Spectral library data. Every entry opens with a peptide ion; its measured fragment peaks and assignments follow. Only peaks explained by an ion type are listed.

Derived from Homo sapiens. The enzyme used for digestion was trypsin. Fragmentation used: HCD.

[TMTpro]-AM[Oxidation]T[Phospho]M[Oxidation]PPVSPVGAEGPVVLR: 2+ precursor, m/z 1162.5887
  mz 158.092 intensity 9 [y1-17]
  mz 175.118 intensity 35 [y1]
  mz 254.149 intensity 8 [internal-PVG]
  mz 288.202 intensity 18 [y2]
  mz 305.213 intensity 23 [intact tag]
  mz 348.255 intensity 12 [a1]
  mz 376.250 intensity 36 [b1]
  mz 381.212 intensity 7 [internal-PPVS]
  mz 459.287 intensity 9 [b2-64]
  mz 523.284 intensity 9 [b2]
  mz 606.322 intensity 26 [b3-98]
  mz 640.411 intensity 45 [y6]
  mz 737.421 intensity 13 [y15^2+]
  mz 753.356 intensity 18 [b4-98]
  mz 897.511 intensity 16 [y9]
  mz 1093.631 intensity 38 [y11]
  mz 1113.598 intensity 43 [precursor-98^2+]
  mz 1130.586 intensity 44 [precursor-64^2+]
  mz 1153.582 intensity 7 [precursor-18^2+]
  mz 1180.665 intensity 25 [y12]
  mz 1376.784 intensity 19 [y14]
  mz 1473.836 intensity 100 [y15]
  mz 1556.870 intensity 21 [y16-64]
  mz 1620.869 intensity 9 [y16]
Assignment confidence: very high